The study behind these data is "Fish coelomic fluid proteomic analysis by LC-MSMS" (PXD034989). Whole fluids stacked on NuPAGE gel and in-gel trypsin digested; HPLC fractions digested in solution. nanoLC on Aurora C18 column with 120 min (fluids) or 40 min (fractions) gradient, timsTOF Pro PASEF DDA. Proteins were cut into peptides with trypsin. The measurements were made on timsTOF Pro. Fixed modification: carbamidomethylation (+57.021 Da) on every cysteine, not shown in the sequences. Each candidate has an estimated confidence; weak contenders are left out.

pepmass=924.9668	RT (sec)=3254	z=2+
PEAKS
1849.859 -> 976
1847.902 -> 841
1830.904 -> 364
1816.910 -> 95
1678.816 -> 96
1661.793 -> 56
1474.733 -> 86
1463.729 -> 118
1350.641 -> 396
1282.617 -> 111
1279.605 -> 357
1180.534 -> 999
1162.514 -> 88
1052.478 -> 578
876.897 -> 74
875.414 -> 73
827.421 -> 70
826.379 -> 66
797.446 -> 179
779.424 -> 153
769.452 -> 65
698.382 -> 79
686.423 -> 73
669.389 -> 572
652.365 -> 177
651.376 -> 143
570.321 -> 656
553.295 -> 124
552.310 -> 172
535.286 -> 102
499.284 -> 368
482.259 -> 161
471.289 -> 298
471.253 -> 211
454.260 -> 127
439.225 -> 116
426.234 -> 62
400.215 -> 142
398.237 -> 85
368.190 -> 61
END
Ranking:
1. VATNLAVQEPNCLTYR, good
Elemental formula: C79H129N23O26S
Calculated monoisotopic mass: 1847.9200 Da
Precursor mass error: -0.5 ppm
Matched intensity: 65%
Cleavages seen: 9 of 15
Measured neutral mass: 1847.919 Da
Annotated peaks: 368.190 is b4-H2O+ | 398.237 is internal-NLAV | 400.215 is internal-ATNL | 439.225 is y3+ | 471.289 is a5+ | 482.259 is b5-NH3+ | 499.284 is b5+ | 535.286 is y4-NH3+ | 552.310 is y4+ | 553.295 is b6-NH3+ | 570.321 is b6+ | 651.376 is b7-H2O+ | 652.365 is b7-NH3+ | 669.389 is b7+ | 769.452 is a8+ | 797.446 is b8+ | 826.379 is y6+ | 1052.478 is y8+ | 1162.514 is y9-H2O+ | 1180.534 is y9+ | 1279.605 is y10+ | 1350.641 is y11+ | 1463.729 is y12+ | 1661.793 is y14-NH3+ | 1678.816 is y14+